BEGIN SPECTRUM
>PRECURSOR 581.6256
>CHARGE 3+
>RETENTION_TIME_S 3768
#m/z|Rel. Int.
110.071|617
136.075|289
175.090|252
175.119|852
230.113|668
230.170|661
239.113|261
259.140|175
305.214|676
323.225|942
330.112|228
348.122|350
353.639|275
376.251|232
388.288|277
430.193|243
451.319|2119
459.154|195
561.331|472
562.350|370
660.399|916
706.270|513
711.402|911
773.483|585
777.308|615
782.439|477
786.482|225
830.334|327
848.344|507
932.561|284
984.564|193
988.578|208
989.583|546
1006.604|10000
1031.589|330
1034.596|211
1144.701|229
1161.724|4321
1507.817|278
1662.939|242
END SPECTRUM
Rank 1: TQEAM(ox)EAALAMEK(tmtpro) (almost certain)
Modified residues: oxidation on M5 and a TMTpro tag on K13
Molecular formula: C66[13C]7H124N16[15N]2O26S2
Precursor error: -0.1 ppm
Matched intensity: 25%
Cleavages seen: 8 of 12
Assigned peaks: 451.319 [y(1) +K(tmtpro)], 711.402 [y(3) +ME], 782.439 [y(4) +A], 230.113 [b(2) +TQ], 430.193 [b(4) +EA], 706.270 [b(6) +M(ox)E], 777.308 [b(7) +A], 848.344 [b(8) +A], 562.350 [y(2)-H2O], 830.334 [b(8)-H2O], 330.112 [int EAM(ox)-H2O], 348.122 [int EAM(ox)], 305.214 [whole tag]

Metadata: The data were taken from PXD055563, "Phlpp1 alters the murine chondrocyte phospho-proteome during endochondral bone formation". Material from Mus musculus was analysed. The sample: material: chondrocytes; extract: total protein (unenriched); fraction: 09. The peptides result from digestion with trypsin. The mass spectrometer used for acquisition was Orbitrap Fusion Lumos.